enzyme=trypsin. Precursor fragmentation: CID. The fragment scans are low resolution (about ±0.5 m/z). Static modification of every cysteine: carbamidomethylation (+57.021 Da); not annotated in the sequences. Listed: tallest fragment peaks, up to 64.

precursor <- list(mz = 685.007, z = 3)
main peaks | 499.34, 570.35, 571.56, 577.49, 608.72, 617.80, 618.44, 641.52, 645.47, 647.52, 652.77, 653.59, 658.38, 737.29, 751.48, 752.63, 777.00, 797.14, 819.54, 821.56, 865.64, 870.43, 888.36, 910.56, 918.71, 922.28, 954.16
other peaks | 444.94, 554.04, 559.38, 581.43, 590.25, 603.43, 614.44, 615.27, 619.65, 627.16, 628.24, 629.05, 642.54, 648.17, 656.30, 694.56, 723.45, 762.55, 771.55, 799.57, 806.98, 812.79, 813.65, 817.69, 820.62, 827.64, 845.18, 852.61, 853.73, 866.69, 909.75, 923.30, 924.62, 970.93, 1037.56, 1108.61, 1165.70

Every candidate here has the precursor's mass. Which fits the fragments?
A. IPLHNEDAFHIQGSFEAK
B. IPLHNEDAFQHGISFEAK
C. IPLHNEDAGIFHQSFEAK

B
Count the b and y ions that match: 12 for A, 17 for B and 12 for C.

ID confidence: confident
Interpreted peaks:
| m/z | ion |
|---|---|
| 647.52 | y17+++ |
| 918.71 | b16++ |
| 797.14 | y14++ |
| 865.64 | y15++ |
| 617.80 | y11++ |
| 577.49 | y15+++ |
| 922.28 | y16++ |
| 751.48 | y7+ |
| 888.36 | y8+ |
| 819.54 | b7+ |
| 954.16 | b17++ |
| 752.63 | y7+ isotope |
| 581.43 | y5+ |
| 1165.70 | b10+ |
| 1037.56 | b9+ |
| 694.56 | y6+ |
| 820.62 | b7+ isotope |